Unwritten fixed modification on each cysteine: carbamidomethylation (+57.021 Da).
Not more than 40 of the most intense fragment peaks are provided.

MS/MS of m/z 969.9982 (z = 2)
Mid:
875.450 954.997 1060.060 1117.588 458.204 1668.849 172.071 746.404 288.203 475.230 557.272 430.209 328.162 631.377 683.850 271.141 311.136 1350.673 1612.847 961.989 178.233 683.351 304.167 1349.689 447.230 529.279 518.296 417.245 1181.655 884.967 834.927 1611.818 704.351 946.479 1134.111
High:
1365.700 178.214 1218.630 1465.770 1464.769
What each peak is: 288.203 (y2 +IR) | 417.245 (y3 +E) | 518.296 (y4 +T) | 631.377 (y5 +L) | 746.404 (y6 +D) | 875.450 (y7 +E) | 1117.588 (y8 +K[+114.0429]) | 1218.630 (y9 +T) | 1365.700 (y10 +F) | 683.351 (y10(2+)) | 1464.769 (y11 +V) | 1611.818 (y12 +F) | 1668.849 (y13 +G) | 834.927 (y13(2+)) | 172.071 (b2 +GN) | 271.141 (b3 +V) | 328.162 (b4 +G) | 475.230 (b5 +F) | 311.136 (b4-NH3) | 458.204 (b5-NH3) | 557.272 (b6-NH3) | 704.351 (b7-NH3) | 304.167 (int(VGF)) | 683.850 (y10(2+) 13C) | 1465.770 (y11 13C)
Possible identities:
- GNVGFVFTK[+114.0429]EDLTEIR (confidence 0.98)
Mods: a diglycine remnant of ubiquitin on K9
Elemental formula: C86H135N23O28
Bonds covered: 13 of 15
Residues whose order the peaks leave open: G1-N2, I15-R16

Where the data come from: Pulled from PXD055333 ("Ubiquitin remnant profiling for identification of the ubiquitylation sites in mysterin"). In terms of species, the sample is from Homo sapiens. Conditions of this sample: strain: HEK293T; material: cells; genotype: mysterin RING finger and ATPase mutant (H4014N/K2426A/K2775A) overexpression; extract: K-ε-GG ubiquitin remnant peptide enrichment. The digestion used trypsin. Acquisition details: instrument Orbitrap Fusion Lumos, fragmentation HCD.